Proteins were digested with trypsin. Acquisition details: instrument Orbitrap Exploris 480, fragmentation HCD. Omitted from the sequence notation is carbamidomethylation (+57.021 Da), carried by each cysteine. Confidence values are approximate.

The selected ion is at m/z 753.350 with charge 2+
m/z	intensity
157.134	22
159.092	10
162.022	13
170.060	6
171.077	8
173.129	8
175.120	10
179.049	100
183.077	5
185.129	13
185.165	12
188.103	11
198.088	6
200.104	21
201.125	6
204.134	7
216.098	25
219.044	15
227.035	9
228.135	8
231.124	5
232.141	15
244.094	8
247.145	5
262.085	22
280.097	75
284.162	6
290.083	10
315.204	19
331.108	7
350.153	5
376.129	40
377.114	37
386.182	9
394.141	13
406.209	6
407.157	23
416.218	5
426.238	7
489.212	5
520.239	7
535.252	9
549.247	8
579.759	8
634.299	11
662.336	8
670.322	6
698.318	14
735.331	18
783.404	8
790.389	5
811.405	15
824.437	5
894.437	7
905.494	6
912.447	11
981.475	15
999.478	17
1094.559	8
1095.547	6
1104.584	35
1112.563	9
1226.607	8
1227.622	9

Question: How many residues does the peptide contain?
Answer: Residue count: 12.

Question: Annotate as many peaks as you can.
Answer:
  179.049 y1+
  280.097 y2+
  394.141 y3+
  406.209 b3+
  535.252 b4+
  698.318 b5+
  811.405 b6+
  912.447 b7+
  999.478 b8+
  1112.563 b9+
  1226.607 b10+
  262.085 y2-H2O+
  376.129 y3-H2O+
  377.114 y3-NH3+
  489.212 y4-H2O+
  894.437 b7-H2O+
  981.475 b8-H2O+
  1094.559 b9-H2O+
  1095.547 b9-NH3+
  670.322 a5+
  783.404 a6+
  173.129 internal SI-CO
  188.103 internal NT-CO
  198.088 internal NT-H2O
  201.125 internal SI
  216.098 internal NT
  228.135 internal IN
  244.094 internal NE
  407.157 internal YNE
  520.239 internal NEYL

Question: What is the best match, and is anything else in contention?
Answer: KYNEYLTSINTC [99%]